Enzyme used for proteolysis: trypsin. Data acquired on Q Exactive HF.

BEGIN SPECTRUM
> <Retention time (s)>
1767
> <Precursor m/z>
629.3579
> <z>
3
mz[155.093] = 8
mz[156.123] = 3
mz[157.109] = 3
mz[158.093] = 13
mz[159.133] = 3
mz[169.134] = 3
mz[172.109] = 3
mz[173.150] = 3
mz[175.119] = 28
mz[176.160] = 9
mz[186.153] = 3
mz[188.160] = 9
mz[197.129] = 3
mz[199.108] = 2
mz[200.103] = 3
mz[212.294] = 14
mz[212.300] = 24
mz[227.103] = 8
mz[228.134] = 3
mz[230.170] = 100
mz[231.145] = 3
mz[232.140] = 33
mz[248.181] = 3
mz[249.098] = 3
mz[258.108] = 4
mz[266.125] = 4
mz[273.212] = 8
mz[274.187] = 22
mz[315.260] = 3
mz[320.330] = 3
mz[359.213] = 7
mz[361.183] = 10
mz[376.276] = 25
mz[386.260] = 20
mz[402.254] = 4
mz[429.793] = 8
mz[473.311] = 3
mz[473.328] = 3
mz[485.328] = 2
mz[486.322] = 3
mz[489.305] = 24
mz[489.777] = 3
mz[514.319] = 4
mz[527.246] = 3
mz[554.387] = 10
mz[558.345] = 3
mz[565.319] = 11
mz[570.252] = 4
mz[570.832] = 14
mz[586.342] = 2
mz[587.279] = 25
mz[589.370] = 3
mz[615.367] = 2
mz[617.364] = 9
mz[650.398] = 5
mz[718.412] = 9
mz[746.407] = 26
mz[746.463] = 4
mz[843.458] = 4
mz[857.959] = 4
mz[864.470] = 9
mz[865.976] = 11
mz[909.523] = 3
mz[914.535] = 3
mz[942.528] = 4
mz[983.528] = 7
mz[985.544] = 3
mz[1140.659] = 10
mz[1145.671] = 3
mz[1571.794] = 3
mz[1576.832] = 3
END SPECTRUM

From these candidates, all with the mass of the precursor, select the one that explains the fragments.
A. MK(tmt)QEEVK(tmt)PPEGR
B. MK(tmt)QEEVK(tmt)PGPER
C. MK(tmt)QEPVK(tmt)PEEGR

The answer is C. Looking at matched b and y ions, we get 8 for A, 6 for B and 12 for C.

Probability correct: 0.99
Fragment matches:
- 175.119: y1
- 232.140: y2
- 361.183: y3
- 587.279: y5
- 1140.659: y8
- 570.832: y8^2
- 489.305: b2
- 617.364: b3
- 746.407: b4
- 843.458: b5
- 942.528: b6
- 650.398: b7^2
- 157.109: y1-H2O
- 158.093: y1-NH3
- 570.252: y5-NH3
- 589.370: a3
- 718.412: a4
- 914.535: a6
- 554.387: internal-PVK(tmt)
- 615.367: internal-K(tmt)QE
- 909.523: internal-PVK(tmt)PEE
- 230.170: intact tag